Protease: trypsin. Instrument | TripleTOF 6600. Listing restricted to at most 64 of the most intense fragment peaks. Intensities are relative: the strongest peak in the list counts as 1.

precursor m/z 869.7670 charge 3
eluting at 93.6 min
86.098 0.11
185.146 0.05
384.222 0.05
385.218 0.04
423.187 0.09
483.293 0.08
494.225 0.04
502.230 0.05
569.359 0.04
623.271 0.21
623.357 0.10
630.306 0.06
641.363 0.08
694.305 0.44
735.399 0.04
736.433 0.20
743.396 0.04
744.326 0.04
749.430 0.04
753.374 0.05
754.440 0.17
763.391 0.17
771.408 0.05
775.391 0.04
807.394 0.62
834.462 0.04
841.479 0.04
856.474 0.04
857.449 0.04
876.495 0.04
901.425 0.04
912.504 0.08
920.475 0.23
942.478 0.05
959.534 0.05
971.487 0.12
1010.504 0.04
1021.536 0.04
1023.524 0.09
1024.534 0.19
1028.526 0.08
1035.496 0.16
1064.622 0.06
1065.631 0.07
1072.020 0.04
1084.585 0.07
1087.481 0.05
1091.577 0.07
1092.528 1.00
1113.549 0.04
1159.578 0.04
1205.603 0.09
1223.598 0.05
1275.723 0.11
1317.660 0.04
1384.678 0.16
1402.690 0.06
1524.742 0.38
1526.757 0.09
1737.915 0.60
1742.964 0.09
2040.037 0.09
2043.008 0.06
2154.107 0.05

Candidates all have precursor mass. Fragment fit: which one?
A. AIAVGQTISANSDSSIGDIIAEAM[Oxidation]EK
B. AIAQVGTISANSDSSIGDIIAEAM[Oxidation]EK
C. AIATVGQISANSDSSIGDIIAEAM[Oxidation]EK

B: AIAQVGTISANSDSSIGDIIAEAM[Oxidation]EK.

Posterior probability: 99%
Peak annotations:
86.098: L/I immonium
384.222: b4
423.187: y3
483.293: b5
494.225: y4
623.271: y5
623.357: b7-H2O
630.306: y6-CH4SO
641.363: b7
694.305: y6
736.433: b8-H2O
743.396: y7-CH4SO
754.440: b8
807.394: y7
841.479: b9
856.474: y8-CH4SO
912.504: b10
920.475: y8
1028.526: y10-CH4SO
1035.496: y9
1092.528: y10
1205.603: y11
1384.678: b15-H2O
1402.690: b15